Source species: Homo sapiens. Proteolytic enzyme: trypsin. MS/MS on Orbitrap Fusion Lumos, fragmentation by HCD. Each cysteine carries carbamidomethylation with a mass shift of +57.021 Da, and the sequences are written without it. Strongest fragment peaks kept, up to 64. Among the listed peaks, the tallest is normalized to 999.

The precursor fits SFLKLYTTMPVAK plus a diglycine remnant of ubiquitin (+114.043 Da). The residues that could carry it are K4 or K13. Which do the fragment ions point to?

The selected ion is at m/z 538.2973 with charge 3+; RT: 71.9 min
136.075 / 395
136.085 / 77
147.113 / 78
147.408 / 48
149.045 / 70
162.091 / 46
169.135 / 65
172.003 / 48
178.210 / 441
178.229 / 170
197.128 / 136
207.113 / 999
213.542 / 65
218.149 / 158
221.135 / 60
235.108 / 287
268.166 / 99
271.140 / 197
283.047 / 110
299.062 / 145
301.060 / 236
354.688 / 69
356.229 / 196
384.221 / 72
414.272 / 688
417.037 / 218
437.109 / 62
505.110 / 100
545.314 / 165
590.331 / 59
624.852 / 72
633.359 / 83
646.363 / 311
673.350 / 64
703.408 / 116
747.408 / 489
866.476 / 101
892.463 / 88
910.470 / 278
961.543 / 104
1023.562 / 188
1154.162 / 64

It is K4, and not K13, that fits y4 at 414.272, y6 at 646.363 and y7 at 747.408. The peptide is SFLK[GG]LYTTMPVAK; the site is K4.

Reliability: secure
Peak identities:
- a2, 207.113
- y4, 414.272
- y7, 747.408
- immonium Y, 136.075
- y6, 646.363
- b2, 235.108
- y8, 910.470
- int LK[GG], 356.229
- y9, 1023.562
- y5, 545.314
- y2, 218.149
- int PV, 197.128
- b5, 703.408
- b6, 866.476
- int PVA, 268.166
- y8-18, 892.463
- y10^2, 633.359
- y1, 147.113
- int PV-28, 169.135
- b4, 590.331